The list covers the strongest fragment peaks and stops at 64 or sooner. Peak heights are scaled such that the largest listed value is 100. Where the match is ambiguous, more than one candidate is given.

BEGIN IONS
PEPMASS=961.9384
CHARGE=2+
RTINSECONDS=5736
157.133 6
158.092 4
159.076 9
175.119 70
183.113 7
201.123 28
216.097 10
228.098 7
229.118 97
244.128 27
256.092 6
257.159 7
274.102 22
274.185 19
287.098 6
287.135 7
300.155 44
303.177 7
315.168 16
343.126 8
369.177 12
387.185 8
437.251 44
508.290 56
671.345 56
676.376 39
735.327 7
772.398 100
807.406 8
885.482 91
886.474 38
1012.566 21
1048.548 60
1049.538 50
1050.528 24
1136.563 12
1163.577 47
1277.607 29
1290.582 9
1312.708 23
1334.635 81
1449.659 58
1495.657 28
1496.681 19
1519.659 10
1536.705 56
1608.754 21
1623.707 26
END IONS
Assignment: LDASSDGNDYLTYAYVR [very strong]
Elemental formula: C84H123N21O31
Theoretical neutral mass: 1921.8694 Da
Precursor error: -3.7 ppm
Taxon: Ruegeria pomeroyi
Observed mass: 1921.862 Da
Fragment ions:
y1: 175.119
y2: 274.185
y3: 437.251
y4: 508.290
y5: 671.345
y6: 772.398
y7: 885.482
y8: 1048.548
y9: 1163.577
y10: 1277.607
y11: 1334.635
y12: 1449.659
y13: 1536.705
y14: 1623.707
b2: 229.118
b3: 300.155
b4: 387.185
y1-17: 158.092
y2-17: 257.159
y13-17: 1519.659
b4-18: 369.177
a2: 201.123
internal AS: 159.076
internal DAS-18: 256.092
internal DAS: 274.102
internal DGN: 287.098

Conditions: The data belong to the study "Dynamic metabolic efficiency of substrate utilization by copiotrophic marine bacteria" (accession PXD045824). Species in the dataset: Alteromonas macleodii and Ruegeria pomeroyi DSS-3. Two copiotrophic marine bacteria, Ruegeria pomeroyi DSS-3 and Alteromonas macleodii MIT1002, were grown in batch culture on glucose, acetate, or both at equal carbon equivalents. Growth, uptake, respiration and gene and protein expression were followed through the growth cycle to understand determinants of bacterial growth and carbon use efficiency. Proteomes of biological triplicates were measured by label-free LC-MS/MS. Sample conditions: strain: DSS-3; material: cells; medium: acetate. Peptides were generated by digestion with trypsin. Acquired on Orbitrap Fusion.